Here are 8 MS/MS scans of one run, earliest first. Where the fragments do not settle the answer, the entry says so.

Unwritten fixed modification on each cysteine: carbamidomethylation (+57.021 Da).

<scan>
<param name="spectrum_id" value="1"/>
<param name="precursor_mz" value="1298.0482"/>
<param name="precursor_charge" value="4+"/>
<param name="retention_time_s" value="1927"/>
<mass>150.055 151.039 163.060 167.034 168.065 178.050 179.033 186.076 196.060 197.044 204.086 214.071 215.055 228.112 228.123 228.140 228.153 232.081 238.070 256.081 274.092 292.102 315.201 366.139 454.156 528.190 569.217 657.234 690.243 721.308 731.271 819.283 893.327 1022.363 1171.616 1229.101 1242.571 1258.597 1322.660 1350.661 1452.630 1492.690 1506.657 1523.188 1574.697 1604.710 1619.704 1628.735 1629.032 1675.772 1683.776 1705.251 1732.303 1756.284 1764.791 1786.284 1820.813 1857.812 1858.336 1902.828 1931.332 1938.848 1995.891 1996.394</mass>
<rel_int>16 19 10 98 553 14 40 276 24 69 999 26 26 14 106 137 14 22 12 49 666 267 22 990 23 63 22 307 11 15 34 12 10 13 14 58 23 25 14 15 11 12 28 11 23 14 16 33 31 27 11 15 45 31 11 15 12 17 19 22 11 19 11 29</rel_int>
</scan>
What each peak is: nothing assigned
Potential peptides: no reliable match

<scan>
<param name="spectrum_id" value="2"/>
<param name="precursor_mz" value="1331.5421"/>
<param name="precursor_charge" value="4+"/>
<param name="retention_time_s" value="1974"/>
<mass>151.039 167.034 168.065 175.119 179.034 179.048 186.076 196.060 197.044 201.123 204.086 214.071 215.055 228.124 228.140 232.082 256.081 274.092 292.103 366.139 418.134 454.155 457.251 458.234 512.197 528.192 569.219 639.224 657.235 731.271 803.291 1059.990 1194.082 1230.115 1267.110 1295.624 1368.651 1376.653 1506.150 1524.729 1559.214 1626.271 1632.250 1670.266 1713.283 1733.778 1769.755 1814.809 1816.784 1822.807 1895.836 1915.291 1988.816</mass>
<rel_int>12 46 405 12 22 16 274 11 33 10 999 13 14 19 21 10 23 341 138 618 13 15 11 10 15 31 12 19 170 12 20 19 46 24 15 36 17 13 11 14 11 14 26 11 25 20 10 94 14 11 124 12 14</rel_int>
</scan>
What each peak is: nothing assigned
Potential peptides: no reliable match

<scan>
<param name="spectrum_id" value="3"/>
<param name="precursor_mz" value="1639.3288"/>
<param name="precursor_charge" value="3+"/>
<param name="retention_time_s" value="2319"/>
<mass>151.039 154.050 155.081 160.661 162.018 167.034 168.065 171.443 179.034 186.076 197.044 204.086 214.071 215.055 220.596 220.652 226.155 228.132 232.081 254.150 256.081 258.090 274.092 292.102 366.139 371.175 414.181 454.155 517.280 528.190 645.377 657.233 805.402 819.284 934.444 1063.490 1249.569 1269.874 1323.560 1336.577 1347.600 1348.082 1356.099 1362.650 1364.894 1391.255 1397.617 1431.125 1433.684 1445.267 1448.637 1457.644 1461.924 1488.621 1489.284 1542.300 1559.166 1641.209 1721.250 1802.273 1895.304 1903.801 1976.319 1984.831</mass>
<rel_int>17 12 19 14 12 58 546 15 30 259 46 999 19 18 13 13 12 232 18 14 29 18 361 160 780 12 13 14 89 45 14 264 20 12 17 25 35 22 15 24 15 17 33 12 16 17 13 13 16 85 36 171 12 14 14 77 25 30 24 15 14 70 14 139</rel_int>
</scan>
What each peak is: [(517.280, "y4"), (645.377, "y5 +K"), (805.402, "y6 +C"), (934.444, "y7 +E"), (1063.490, "y8 +E"), (1249.569, "y9 +W"), (1362.650, "y10 +L"), (1433.684, "y11 +A"), (168.065, "HexNAc-2H2O oxonium"), (186.076, "HexNAc-H2O oxonium"), (204.086, "HexNAc oxonium"), (274.092, "NeuAc-H2O oxonium"), (292.102, "NeuAc oxonium"), (366.139, "HexHexNAc oxonium"), (528.190, "Hex2HexNAc oxonium"), (657.233, "HexHexNAcNeuAc oxonium"), (1356.099, "Y0^2"), (1457.644, "Y1^2"), (1559.166, "Y2^2"), (1721.250, "Y4^2"), (1802.273, "Y5^2"), (155.081, "PG internal"), (226.155, "KP internal"), (254.150, "PGV internal"), (258.090, "PC internal"), (371.175, "PCL internal"), (414.181, "PGVC internal")]
Potential peptides:
#1 ELPGVCN[+2204.7724]ETMM[+15.9949]ALWEECKPCLK, probability 0.90
Molecular formula: C198H319N35O98S5 | Theoretical neutral mass: 4914.9658 Da

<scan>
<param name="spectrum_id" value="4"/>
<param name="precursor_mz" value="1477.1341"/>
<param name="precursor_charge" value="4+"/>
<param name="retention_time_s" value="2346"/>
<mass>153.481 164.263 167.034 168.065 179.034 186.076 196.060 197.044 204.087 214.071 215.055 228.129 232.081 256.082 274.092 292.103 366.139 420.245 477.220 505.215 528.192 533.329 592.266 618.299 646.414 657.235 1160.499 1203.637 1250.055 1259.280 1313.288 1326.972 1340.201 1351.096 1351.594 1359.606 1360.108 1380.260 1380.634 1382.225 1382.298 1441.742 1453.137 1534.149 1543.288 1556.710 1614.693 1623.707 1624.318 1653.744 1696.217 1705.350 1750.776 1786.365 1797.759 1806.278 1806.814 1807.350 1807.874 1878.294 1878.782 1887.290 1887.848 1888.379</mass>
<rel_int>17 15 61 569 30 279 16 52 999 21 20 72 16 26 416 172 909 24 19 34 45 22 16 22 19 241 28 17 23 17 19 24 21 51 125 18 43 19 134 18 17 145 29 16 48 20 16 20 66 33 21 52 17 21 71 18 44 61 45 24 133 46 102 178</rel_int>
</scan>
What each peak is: [(420.245, "y4"), (533.329, "y5 +L"), (646.414, "y6 +L"), (1203.637, "y10"), (592.266, "b5"), (168.065, "HexNAc-2H2O oxonium"), (186.076, "HexNAc-H2O oxonium"), (204.087, "HexNAc oxonium"), (274.092, "NeuAc-H2O oxonium"), (292.103, "NeuAc oxonium"), (366.139, "HexHexNAc oxonium"), (528.192, "Hex2HexNAc oxonium"), (657.235, "HexHexNAcNeuAc oxonium"), (1340.201, "Y0^2"), (1441.742, "Y1^2"), (1543.288, "Y2^2"), (1624.318, "Y3^2"), (1786.365, "Y5^2")]
Potential peptides:
#1 MVSHHN[+3226.1323]LTTGATLINEQWLLTTAK, probability 0.90
Molecular formula: C241H390N42O125S | Theoretical neutral mass: 5904.5173 Da

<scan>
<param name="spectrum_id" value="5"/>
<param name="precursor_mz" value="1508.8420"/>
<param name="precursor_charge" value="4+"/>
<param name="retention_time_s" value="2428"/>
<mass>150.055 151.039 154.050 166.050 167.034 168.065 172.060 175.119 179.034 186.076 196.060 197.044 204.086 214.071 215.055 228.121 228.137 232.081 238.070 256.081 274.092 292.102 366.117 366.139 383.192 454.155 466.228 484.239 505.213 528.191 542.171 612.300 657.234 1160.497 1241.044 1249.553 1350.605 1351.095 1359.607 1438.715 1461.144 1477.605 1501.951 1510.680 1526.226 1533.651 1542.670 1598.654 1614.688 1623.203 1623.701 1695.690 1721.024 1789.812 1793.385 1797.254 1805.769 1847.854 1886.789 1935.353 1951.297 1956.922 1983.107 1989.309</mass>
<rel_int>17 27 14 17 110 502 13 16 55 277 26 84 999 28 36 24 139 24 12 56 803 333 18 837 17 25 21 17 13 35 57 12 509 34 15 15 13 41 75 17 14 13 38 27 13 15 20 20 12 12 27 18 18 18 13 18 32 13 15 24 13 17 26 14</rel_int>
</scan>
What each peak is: nothing assigned
Potential peptides: unidentified

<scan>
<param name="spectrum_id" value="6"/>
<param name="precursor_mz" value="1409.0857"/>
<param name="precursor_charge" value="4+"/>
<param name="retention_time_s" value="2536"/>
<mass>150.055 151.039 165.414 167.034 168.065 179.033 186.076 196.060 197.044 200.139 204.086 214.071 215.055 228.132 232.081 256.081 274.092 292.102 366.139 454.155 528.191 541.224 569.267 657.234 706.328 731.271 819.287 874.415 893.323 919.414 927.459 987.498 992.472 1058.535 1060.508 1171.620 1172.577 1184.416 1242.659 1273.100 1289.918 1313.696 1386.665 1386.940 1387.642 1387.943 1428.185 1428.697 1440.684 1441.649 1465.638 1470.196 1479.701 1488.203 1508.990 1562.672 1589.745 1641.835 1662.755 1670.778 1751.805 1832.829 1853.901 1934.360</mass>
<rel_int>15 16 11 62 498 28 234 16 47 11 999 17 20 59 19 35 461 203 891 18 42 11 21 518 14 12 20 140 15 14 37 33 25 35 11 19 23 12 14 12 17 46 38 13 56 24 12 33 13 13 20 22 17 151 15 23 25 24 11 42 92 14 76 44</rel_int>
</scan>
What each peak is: [(569.267, "y5"), (706.328, "y6 +H"), (874.415, "y8 +PA"), (987.498, "y9 +L"), (1058.535, "y10 +A"), (1171.620, "y11 +L"), (1242.659, "y12 +A"), (1313.696, "y13 +A"), (1641.835, "y16 +NVD"), (1853.901, "y18 +PD"), (927.459, "y18^2"), (1273.100, "y25^2"), (228.132, "b2 +NI"), (919.414, "b9"), (200.139, "a2"), (168.065, "HexNAc-2H2O oxonium"), (186.076, "HexNAc-H2O oxonium"), (204.086, "HexNAc oxonium"), (274.092, "NeuAc-H2O oxonium"), (292.102, "NeuAc oxonium"), (366.139, "HexHexNAc oxonium"), (528.191, "Hex2HexNAc oxonium"), (657.234, "HexHexNAcNeuAc oxonium"), (992.472, "Y1^3"), (1386.665, "Y0^2"), (1488.203, "Y1^2"), (1589.745, "Y2^2"), (1670.778, "Y3^2"), (1751.805, "Y4^2"), (1832.829, "Y5^2"), (541.224, "PDNVD internal")]
Potential peptides:
#1 N[+2861.0001]ISDGFDGIPDNVDAALALPAHSYSGR, probability 0.90
Molecular formula: C229H358N42O121 | Theoretical neutral mass: 5632.3151 Da

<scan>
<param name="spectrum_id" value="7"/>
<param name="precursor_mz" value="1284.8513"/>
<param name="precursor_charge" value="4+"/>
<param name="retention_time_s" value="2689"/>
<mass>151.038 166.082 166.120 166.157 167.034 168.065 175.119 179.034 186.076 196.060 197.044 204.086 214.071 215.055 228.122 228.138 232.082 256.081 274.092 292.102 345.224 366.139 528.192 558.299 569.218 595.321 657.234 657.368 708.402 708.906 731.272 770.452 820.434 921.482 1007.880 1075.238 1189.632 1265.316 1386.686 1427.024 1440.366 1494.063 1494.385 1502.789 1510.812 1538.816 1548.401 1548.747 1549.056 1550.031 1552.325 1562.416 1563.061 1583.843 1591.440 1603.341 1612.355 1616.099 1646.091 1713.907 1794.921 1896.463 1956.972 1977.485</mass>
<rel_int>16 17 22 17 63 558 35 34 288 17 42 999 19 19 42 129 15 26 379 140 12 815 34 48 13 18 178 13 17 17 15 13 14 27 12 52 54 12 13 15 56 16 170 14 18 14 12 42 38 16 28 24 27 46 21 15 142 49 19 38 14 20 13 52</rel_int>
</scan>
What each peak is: nothing assigned
Potential peptides: none found

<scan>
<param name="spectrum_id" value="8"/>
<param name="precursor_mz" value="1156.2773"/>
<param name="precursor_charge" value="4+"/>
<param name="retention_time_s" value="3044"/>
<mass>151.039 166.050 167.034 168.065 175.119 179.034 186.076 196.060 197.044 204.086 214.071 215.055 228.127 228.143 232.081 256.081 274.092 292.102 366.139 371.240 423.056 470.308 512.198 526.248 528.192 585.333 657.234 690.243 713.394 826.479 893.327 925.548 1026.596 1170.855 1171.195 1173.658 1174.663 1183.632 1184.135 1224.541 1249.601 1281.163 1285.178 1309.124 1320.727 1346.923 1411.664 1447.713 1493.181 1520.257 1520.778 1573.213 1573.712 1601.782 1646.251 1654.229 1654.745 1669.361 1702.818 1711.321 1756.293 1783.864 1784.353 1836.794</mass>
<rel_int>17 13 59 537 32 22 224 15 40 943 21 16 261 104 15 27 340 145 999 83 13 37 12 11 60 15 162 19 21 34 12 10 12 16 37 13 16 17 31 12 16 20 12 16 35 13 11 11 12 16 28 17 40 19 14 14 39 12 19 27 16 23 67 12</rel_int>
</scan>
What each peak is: [(175.119, "y1 +R"), (371.240, "y3 +PV"), (470.308, "y4 +V"), (585.333, "y5 +D"), (713.394, "y6 +Q"), (826.479, "y7 +L"), (925.548, "y8 +V"), (1026.596, "y9 +T"), (1173.658, "y10 +F"), (1320.727, "y11 +F"), (168.065, "HexNAc-2H2O oxonium"), (186.076, "HexNAc-H2O oxonium"), (204.086, "HexNAc oxonium"), (366.139, "HexHexNAc oxonium"), (512.198, "HexHexNAcFuc oxonium"), (528.192, "Hex2HexNAc oxonium"), (1183.632, "Y1^2"), (1285.178, "Y2^2"), (1174.663, "y10 iso1"), (1184.135, "Y1^2 iso1")]
Potential peptides:
#1 VSNQTLSLFFTVLQDVPVR carrying about 2458 Da of N-glycan of unsettled composition, taking the precursor as the M+1 isotope peak, probability 0.90

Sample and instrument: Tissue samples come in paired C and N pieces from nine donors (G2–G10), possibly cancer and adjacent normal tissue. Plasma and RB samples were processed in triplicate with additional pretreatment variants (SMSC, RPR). Experimental condition: material: serum. Digestion of the proteins employed trypsin. Peptides were fragmented with HCD.